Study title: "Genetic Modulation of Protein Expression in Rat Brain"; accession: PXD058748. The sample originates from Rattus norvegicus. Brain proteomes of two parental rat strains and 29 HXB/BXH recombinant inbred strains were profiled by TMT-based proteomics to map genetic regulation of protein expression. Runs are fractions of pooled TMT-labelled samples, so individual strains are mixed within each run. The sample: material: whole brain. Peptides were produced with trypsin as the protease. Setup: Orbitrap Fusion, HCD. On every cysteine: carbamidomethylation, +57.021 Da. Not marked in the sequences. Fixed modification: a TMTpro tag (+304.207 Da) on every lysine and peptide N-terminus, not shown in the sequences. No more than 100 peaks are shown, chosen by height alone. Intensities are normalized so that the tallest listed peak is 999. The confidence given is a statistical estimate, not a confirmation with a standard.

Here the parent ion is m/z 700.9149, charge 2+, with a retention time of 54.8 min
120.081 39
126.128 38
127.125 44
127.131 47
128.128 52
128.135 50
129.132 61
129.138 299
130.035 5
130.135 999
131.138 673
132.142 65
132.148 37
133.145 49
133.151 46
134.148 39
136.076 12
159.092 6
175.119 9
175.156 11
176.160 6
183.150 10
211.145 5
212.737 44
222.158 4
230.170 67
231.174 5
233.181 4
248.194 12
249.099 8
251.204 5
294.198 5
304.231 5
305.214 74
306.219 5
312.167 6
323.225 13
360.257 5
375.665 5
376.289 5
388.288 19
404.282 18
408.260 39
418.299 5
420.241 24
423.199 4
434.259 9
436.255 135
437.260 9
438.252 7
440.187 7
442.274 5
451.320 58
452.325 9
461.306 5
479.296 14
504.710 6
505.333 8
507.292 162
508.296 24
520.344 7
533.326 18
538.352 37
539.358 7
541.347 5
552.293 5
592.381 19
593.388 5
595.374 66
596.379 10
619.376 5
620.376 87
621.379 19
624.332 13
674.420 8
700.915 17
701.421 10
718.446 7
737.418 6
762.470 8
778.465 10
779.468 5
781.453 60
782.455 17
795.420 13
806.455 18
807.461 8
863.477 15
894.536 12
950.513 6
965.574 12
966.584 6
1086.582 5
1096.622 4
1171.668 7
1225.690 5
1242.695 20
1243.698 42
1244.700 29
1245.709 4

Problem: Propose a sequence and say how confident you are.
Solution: MAIWGSK (0.99)

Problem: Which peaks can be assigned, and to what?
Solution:
mz,ion
451.320,y1
538.352,y2
595.374,y3
781.453,y4
894.536,y5
965.574,y6
436.255,b1
507.292,b2
620.376,b3
806.455,b4
863.477,b5
950.513,b6
520.344,y2-H2O
408.260,a1
479.296,a2
592.381,a3
778.465,a4
700.915,p^2+
159.092,immonium W
305.214,intact tag
126.128,reporter
127.125,reporter
127.131,reporter
128.128,reporter
128.135,reporter
129.132,reporter
129.138,reporter
130.135,reporter
131.138,reporter
132.142,reporter
132.148,reporter
133.145,reporter
133.151,reporter
134.148,reporter
306.219,intact tag M+1
437.260,b1 M+1
452.325,y1 M+1
508.296,b2 M+1
539.358,y2 M+1
593.388,a3 M+1
596.379,y3 M+1
621.379,b3 M+1
701.421,p^2+ M+1
779.468,a4 M+1
782.455,y4 M+1
807.461,b4 M+1
966.584,y6 M+1

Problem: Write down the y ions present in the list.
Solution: y1, y2, y3, y4, y5 and y6.

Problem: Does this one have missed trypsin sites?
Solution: Zero.

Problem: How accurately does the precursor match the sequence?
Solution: A theoretical m/z of 700.9144 puts the error at +0.7 ppm.